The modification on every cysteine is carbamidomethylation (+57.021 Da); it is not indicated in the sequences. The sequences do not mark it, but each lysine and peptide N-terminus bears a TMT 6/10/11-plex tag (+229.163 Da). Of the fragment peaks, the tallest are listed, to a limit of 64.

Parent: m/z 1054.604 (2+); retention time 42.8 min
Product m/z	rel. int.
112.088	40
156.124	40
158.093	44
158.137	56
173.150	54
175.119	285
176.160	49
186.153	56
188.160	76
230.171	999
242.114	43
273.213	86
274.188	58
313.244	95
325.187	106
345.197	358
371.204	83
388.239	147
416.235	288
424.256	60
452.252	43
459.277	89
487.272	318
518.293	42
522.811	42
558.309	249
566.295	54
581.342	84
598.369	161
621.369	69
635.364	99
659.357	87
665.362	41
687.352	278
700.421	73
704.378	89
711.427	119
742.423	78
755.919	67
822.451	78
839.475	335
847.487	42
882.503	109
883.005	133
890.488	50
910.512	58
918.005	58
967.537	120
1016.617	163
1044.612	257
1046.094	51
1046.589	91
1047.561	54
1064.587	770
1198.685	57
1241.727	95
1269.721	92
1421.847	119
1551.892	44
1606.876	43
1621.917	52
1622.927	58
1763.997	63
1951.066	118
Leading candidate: DAAAEKPGAPGSPLNVR (confident, 99%)
Molecular formula: C86[13C]8H156N24[15N]2O28; Theoretical neutral mass: 2107.1791 Da; Explained intensity: 86%; Source protein: Myomesin-3 (Myom3, A2ABU4); Residues: 365-381; Taxon: Mus musculus; Stretches of unproven order: G11-S12, P13-N15
Identified fragments: 175.12 [y1], 274.19 [y2], 598.37 [y5], 742.42 [y7], 839.48 [y8], 910.51 [y9], 967.54 [y10], 1064.59 [y11], 1421.85 [y12], 711.43 [y12++], 1621.92 [y14], 1764.00 [y16], 882.50 [y16++], 345.20 [b1], 416.24 [b2], 487.27 [b3], 558.31 [b4], 687.35 [b5], 1044.61 [b6], 1198.69 [b8], 1269.72 [b9], 635.36 [b9++], 755.92 [b12++], 918.01 [b15++], 158.09 [y1-NH3], 371.20 [y3-NH3], 581.34 [y5-NH3], 822.45 [y8-NH3], 1047.56 [y11-NH3], 388.24 [a2], 459.28 [a3], 659.36 [a5], 1016.62 [a6], 1241.73 [a9], 1046.09 [p-NH3++], 242.11 [int(PGS)], 325.19 [int(PLN)], 424.26 [int(PLNV)], 452.25 [int(PGSPL)], 566.30 [int(PGSPLN)], 112.09 [Imm-R-NH3], 230.17 [tag ion], 883.01 [y16++ isotope], 1046.59 [p-NH3++ isotope], 1622.93 [y14 isotope]

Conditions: This one is from Mus musculus. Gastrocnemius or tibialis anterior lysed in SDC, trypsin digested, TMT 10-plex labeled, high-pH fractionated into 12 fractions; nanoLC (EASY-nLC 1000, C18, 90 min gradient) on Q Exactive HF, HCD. Sample details: material: skeletal muscle. Proteins were subjected to digestion with trypsin. Data were collected on Q Exactive HF.